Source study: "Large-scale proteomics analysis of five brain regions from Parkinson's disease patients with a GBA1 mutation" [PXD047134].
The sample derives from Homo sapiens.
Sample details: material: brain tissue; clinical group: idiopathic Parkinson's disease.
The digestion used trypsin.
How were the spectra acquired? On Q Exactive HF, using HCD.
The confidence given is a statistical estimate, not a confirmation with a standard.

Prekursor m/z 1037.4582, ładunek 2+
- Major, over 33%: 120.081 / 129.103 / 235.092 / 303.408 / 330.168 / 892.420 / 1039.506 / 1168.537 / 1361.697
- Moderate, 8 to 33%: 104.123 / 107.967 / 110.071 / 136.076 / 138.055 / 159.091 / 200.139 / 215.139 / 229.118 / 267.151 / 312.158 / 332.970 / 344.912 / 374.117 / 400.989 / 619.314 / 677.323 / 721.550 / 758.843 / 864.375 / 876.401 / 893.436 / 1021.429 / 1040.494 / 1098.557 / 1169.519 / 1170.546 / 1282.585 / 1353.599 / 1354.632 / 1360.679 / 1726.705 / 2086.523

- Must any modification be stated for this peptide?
  Modifications to report: none.

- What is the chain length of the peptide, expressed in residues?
  18 residues.

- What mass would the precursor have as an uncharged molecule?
  That works out to 2072.902 Da: (m/z − 1.00728) × 2.

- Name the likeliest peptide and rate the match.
  KASAFNSWFENAEEDLTD (confidence 99%)

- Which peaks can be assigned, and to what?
  y(2) at 235.092, imm F at 120.081, b(10) at 1168.537, b(9) at 1039.506, b(8) at 892.420, y(3)-H2O at 330.168, internal EED at 374.117, b(12) at 1353.599, imm W at 159.091, b(11) at 1282.585, b(12)^2+ at 677.323, b(2) at 200.139, b(6) at 619.314, b(15) at 1726.705